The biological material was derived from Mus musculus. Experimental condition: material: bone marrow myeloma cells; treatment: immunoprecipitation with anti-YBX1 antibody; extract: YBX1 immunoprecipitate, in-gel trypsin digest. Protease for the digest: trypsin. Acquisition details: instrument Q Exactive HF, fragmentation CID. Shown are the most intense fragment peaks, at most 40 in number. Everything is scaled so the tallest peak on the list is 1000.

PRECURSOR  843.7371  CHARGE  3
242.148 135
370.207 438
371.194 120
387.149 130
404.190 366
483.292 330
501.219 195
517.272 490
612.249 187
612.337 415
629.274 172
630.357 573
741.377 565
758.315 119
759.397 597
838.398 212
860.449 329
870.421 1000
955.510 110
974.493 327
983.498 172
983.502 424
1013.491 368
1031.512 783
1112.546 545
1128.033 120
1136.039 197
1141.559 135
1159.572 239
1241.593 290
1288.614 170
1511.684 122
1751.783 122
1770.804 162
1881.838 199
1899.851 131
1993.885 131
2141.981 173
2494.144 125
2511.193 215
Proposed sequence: [Carbamidomethyl]-IAQLEEELEEEQGNTELINDR
Confidence in the match: leaning
Peak labels:
242.148: b2
370.207: b3
371.194: y6-H2O²⁺
387.149: int EEQ
404.190: y3
483.292: b4
501.219: int LEEE
517.272: y4
612.337: b5
630.357: y5
741.377: b6
759.397: y6
860.449: y7
870.421: b7
955.510: a8
974.493: y8
983.502: b8
1013.491: y9-H2O
1031.512: y9
1112.546: b9
1141.559: y10-H2O
1159.572: y10
1241.593: b10
1288.614: y11
1770.804: b15
1881.838: b16-H2O
1899.851: b16
2141.981: y18-H2O